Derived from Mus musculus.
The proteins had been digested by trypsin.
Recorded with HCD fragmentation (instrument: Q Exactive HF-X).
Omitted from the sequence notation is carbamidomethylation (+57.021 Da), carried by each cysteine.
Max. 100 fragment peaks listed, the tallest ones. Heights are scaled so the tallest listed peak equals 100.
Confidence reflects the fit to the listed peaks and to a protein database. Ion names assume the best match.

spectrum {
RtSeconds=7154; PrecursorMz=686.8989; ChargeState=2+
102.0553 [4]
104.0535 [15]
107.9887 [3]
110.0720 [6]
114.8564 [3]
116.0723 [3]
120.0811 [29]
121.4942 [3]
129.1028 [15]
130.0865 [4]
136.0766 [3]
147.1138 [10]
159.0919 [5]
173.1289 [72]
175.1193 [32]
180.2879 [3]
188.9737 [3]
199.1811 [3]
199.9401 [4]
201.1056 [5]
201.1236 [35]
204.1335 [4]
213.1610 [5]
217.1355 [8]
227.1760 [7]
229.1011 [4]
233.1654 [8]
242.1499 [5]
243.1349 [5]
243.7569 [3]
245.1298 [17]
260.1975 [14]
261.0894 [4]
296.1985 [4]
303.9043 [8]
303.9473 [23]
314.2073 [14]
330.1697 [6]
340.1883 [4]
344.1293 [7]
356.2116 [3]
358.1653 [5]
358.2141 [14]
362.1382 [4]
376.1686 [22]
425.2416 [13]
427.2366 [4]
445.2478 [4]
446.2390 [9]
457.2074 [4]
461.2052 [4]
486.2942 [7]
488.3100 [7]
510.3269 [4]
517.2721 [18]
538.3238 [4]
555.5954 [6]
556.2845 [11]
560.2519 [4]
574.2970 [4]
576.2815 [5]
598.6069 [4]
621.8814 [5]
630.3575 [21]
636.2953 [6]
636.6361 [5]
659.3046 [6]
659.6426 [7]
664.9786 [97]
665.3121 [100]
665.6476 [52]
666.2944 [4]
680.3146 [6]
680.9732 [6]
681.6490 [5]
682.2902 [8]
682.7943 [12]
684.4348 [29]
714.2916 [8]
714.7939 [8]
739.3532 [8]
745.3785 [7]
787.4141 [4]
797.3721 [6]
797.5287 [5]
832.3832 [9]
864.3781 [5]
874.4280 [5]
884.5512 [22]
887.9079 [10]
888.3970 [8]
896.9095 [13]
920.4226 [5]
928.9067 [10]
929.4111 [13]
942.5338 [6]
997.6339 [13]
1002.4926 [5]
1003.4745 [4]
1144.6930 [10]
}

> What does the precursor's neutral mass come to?
Result 1371.783 Da; calc: (m/z − 1.00728) × 2.

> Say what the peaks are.
y1 +K = 147.1138, y2 +I = 260.1975, y4 +LD = 488.3100, y6 +PV = 684.4348, y7 +I = 797.5287, y8 +S = 884.5512, y9 +I = 997.6339, y10 +F = 1144.6930, b2 +MP = 229.1011, b3 +F = 376.1686, b5 +IS = 576.2815, y1-18 = 129.1028, y1-17 = 130.0865, b3-18 = 358.1653, a2 = 201.1056, imm. M = 104.0535, imm. F = 120.0811

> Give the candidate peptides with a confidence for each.
1. MPFISIPVLDIK - 99%

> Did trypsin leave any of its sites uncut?
No missed cleavages.